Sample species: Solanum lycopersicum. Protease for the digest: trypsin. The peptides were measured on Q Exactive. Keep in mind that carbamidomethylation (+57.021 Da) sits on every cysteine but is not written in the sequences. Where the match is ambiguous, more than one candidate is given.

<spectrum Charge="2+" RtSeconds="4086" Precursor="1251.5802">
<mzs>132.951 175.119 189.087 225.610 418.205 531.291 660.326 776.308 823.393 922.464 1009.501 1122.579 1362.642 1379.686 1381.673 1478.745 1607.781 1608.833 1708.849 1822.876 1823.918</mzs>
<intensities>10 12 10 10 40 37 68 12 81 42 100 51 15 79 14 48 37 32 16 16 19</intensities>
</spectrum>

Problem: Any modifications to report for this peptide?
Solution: None to report.

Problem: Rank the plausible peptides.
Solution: STSTDSTNTEVQELSVYEINER
Probability correct: 99%

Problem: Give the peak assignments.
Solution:
y1: 175.119
b2: 189.087
y3: 418.205
y4: 531.291
y5: 660.326
b8-H2O: 776.308
y6: 823.393
y7: 922.464
y8: 1009.501
y9: 1122.579
y11-NH3: 1362.642
y11: 1379.686
y12: 1478.745
y13: 1607.781
y14: 1708.849
y15: 1822.876

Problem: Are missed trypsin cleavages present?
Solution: No.

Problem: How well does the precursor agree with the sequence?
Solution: The calculated m/z comes out at 1251.5775, for an error of +2.1 ppm.